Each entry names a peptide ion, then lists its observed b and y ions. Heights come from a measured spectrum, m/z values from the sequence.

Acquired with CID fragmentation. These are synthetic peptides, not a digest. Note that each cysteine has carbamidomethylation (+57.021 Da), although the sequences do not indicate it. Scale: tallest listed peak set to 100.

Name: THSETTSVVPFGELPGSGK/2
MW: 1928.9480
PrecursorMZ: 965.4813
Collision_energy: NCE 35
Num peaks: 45
291.166 1 y3
326.146 1 b3
348.188 1 y4
445.241 21 y5
446.232 3 y9 2+
455.188 2 b4
520.256 1 b10 2+
544.293 1 y11 2+
556.236 2 b5
558.325 6 y6
622.301 1 b12 2+
637.343 1 y13 2+
657.284 5 b6
686.823 1 b13 2+
687.367 1 y7
738.391 1 y15 2+
743.365 1 b14 2+
744.316 11 b7
744.389 11 y8
791.891 1 b15 2+
802.912 1 y16 2+
820.402 1 b16 2+
843.384 28 b8
863.918 1 b17 2+
891.457 3 y9
892.429 1 b18 2+
914.957 4 y18 2+
942.453 79 b9
988.510 100 y10
1039.505 1 b10
1087.578 50 y11
1186.574 16 b11
1186.647 16 y12
1243.595 1 b12
1273.679 13 y13
1372.638 7 b13
1374.726 8 y14
1475.774 7 y15
1485.722 25 b14
1582.775 1 b15
1604.817 4 y16
1639.796 1 b16
1691.849 14 y17
1726.828 1 b17
1783.850 1 b18

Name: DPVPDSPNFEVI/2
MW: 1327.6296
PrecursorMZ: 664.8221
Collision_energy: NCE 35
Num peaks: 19
213.087 1 b2
231.170 12 y2
312.155 11 b3
360.213 4 y3
409.208 1 b4
507.281 2 y4
524.235 8 b5
611.267 21 b6
621.324 19 y5
708.320 1 b7
718.377 9 y6
805.409 12 y7
822.363 7 b8
920.436 1 y8
969.431 12 b9
1017.489 12 y9
1098.474 100 b10
1116.557 1 y10
1197.542 32 b11

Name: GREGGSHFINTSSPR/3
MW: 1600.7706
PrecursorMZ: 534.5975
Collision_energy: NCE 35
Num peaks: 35
172.090 1 b3 2+
175.119 1 y1
180.106 1 y3 2+
214.130 1 b2
223.622 1 y4 2+
229.111 1 b5 2+
272.172 2 y2
274.145 1 y5 2+
331.167 1 y6 2+
341.157 42 b7 2+
343.172 1 b3
359.204 5 y3
387.709 1 y7 2+
400.194 1 b4
414.691 100 b8 2+
446.236 13 y4
457.215 21 b5
461.243 4 y8 2+
471.233 55 b9 2+
544.247 4 b6
547.283 17 y5
573.289 1 y10 2+
578.778 10 b11 2+
622.294 3 b12 2+
630.310 3 y12 2+
661.326 70 y6
681.306 24 b7
694.831 3 y13 2+
714.337 1 b14 2+
774.410 42 y7
828.375 4 b8
921.479 13 y8
941.459 1 b9
1055.502 1 b10
1202.591 1 y11

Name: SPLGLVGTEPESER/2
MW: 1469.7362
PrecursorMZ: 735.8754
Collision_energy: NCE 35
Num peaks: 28
298.176 3 b3
304.162 1 y2
355.198 5 b4
391.194 2 y3
424.193 1 y7 2+
468.282 16 b5
502.238 1 y9 2+
520.236 1 y4
558.780 1 y10 2+
567.350 37 b6
587.291 1 y11 2+
617.289 33 y5
624.372 6 b7
643.833 5 y12 2+
692.359 3 y13 2+
725.419 5 b8
746.332 13 y6
847.379 18 y7
854.462 14 b9
904.401 100 y8
951.515 1 b10
1003.469 48 y9
1080.557 1 b11
1116.553 6 y10
1167.589 1 b12
1173.575 13 y11
1286.659 2 y12
1296.632 1 b13